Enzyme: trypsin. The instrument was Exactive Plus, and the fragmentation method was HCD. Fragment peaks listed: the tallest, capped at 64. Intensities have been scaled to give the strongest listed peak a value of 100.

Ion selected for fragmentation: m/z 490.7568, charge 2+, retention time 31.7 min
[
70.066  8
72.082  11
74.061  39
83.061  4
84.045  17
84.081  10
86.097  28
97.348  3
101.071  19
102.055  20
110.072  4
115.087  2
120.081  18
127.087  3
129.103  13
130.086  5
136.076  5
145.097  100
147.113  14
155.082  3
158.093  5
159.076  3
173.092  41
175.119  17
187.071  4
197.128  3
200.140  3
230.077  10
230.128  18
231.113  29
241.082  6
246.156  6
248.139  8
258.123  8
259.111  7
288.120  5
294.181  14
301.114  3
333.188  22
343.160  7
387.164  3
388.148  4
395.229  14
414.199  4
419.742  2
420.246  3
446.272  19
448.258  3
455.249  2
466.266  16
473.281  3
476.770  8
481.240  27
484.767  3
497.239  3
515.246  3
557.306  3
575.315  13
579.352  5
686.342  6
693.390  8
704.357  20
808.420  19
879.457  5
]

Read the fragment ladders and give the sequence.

Precursor neutral mass is 979.499 Da (m/z 490.7568, charge state 2+).

y series, reading in from the C-terminus, initial value water plus a proton (19.018):
y1 147.113: +128.095 = K
y2 294.181: +147.068 = F
y3 395.229: +101.048 = T
y4 466.266: +71.037 = A
y5 579.352: +113.086 = L/I
y6 693.390: +114.038 = N
y7 808.420: +115.030 = D
y8 879.457: +71.037 = A
What remains between the final y ion and the whole peptide (MH+)? 101.05 = T

Reading the b ions from the N-terminus, with a proton (1.007) as the start:
b2 173.092: +172.085 = maybe A + T; order not shown
b3 288.120: +115.028 = D
b5 515.246: +227.126 = maybe A + R, or L/I + N, or Q + V; order not shown

The peptide in the match is TADNIATFK, at 979.497 Da by calculation. The steps do not tell L from I, so the letters chosen there are not shown by the ladders.

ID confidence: 0.99
Assignments:
| m/z | ion |
|---|---|
| 147.113 | y(1) +K |
| 294.181 | y(2) +F |
| 395.229 | y(3) +T |
| 466.266 | y(4) +A |
| 579.352 | y(5) +I |
| 693.390 | y(6) +N |
| 808.420 | y(7) +D |
| 879.457 | y(8) +A |
| 173.092 | b(2) +TA |
| 288.120 | b(3) +D |
| 515.246 | b(5) +NI |
| 129.103 | y(1)-H2O |
| 130.086 | y(1)-NH3 |
| 448.258 | y(4)-H2O |
| 155.082 | b(2)-H2O |
| 497.239 | b(5)-H2O |
| 74.061 | a(1) |
| 145.097 | a(2) |
| 159.076 | AD-CO internal |
| 187.071 | AD internal |
| 230.077 | DN internal |
| 301.114 | ADN internal |
| 343.160 | DNI internal |
| 414.199 | ADNI internal |
| 84.081 | immonium K-NH3 |
| 86.097 | immonium L/I |
| 120.081 | immonium F |
Looks chimeric with: QFEELSAR, charge 2, m/z 490.25; its peaks: y(1) 175.119, y(2) 246.156, y(3) 333.188, y(4) 446.272, y(5) 575.315, y(6) 704.357